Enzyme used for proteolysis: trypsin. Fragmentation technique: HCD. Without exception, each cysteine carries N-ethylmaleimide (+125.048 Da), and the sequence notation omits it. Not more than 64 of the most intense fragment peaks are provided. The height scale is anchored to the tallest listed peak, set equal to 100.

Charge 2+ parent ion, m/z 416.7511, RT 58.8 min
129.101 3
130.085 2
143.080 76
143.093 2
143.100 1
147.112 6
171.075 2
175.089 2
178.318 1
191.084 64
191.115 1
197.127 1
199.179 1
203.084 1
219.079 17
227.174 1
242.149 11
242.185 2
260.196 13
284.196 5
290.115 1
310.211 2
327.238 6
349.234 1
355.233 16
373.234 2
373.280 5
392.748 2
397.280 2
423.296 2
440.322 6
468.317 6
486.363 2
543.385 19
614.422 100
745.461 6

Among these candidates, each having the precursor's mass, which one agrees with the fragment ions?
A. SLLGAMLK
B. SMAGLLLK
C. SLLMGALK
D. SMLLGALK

B = SMAGLLLK. For the b and y ions, the match counts are 4 for A, 10 for B, 4 for C and 6 for D.

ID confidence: 99%
Marked peaks: {"147.112": "y1", "260.196": "y2", "373.280": "y3", "486.363": "y4", "543.385": "y5", "614.422": "y6", "745.461": "y7", "373.234": "y7^2+", "219.079": "b2", "290.115": "b3", "129.101": "y1-H2O", "130.085": "y1-NH3", "242.185": "y2-H2O", "191.084": "a2", "175.089": "internal MA-CO", "199.179": "internal LL-CO", "203.084": "internal MA", "227.174": "internal LL", "242.149": "internal AGL", "284.196": "internal GLL", "355.233": "internal AGLL", "397.280": "internal GLLL"}